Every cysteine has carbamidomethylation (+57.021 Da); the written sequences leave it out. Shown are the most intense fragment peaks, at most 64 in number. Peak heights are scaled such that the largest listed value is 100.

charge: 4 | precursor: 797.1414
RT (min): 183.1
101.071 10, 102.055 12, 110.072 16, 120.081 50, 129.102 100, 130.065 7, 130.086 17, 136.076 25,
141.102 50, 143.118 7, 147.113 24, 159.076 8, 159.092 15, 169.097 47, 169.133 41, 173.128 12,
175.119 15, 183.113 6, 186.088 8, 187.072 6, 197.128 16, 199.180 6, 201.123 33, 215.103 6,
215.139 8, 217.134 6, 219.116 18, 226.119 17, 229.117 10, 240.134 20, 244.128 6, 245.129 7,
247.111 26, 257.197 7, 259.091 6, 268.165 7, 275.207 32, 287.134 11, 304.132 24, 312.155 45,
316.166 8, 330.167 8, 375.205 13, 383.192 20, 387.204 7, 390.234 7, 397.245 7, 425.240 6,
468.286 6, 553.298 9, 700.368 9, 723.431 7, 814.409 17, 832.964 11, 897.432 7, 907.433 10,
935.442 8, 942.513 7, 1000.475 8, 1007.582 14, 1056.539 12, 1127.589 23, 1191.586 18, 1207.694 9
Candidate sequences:
- APVDITGQFEKWGEEEAELNKNFYDKK, 0.99
Modified residues: none | Calculated monoisotopic mass: 3184.5353 Da | Precursor error: +0.4 ppm | Protein: Cysteine--tRNA ligase, cytoplasmic (CARS1, P49589)
Annotation:
129.102 → y1-H2O
120.081 → Imm-F
141.102 → a2
169.097 → b2
312.155 → int PVD
275.207 → y2
136.076 → Imm-Y
147.113 → y1
383.192 → b4
814.409 → y6
130.086 → y1-NH3
159.092 → Imm-W
102.055 → Imm-E
1056.539 → y8
287.134 → int TGQ
907.433 → y15^2
101.071 → Imm-Q
700.368 → y5
553.298 → y4
1000.475 → y16^2
330.167 → int DIT
935.442 → b17-H2O^2
942.513 → y7
390.234 → y3
257.197 → y2-H2O
897.432 → y22^3
268.165 → b3
425.240 → int PVDI

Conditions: Source organism: Homo sapiens. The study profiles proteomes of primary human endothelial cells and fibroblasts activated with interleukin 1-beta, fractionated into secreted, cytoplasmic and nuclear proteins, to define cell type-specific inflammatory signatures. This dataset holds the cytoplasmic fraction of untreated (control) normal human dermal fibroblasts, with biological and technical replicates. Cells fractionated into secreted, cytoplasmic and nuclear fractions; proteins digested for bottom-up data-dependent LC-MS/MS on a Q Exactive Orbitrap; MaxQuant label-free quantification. Experimental condition: material: primary fibroblasts; treatment: untreated control; extract: cytoplasmic fraction; method: LC-MS/MS data-dependent, Q Exactive, label-free. Digest: trypsin. Which fragmentation method? HCD.